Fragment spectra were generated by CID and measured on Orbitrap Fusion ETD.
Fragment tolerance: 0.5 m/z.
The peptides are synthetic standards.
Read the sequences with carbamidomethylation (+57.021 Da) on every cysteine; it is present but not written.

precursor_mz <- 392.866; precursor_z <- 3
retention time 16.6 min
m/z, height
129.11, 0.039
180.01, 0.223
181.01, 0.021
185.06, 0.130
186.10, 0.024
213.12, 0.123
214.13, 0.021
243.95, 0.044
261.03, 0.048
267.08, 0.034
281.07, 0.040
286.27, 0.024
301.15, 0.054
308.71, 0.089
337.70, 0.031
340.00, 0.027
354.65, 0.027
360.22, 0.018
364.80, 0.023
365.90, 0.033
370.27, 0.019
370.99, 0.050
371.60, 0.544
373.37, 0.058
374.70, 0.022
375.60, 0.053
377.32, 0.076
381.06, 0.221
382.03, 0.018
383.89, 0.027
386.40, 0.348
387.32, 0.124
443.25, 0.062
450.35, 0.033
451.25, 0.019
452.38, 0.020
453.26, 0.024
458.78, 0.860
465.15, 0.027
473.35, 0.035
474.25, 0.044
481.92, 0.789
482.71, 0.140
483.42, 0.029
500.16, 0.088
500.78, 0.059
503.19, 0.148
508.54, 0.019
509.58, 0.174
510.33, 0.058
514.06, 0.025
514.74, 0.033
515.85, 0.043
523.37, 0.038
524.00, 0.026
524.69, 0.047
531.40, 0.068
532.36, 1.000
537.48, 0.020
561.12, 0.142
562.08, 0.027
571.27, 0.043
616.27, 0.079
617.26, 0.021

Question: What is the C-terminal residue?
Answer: K, lysine.

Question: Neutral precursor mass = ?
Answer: 1175.576 Da, which is the difference m/z − 1.00728 multiplied by 3.

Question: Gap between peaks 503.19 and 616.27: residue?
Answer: Measured gap 113.08 versus residue mass 113.08: a match to leucine or isoleucine (L/I).

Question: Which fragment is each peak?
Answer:
- y5^2, 308.71
- y7^2 or b7^2, 458.78
- y4, 503.19
- y8^2, 532.36
- b4, 561.12
- b4 M+1, 562.08
- y5, 616.27
- y5 M+1, 617.26

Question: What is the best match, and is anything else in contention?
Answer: IM(+15.99)YHINQNK
Probability correct: 99%
Other candidates: none

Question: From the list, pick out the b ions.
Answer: b4.

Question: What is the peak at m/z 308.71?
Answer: m/z 308.71 is labelled y5^2, which refers to the last 5 residues (INQNK), charge 2+.

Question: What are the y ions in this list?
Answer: y4, y5 and y8.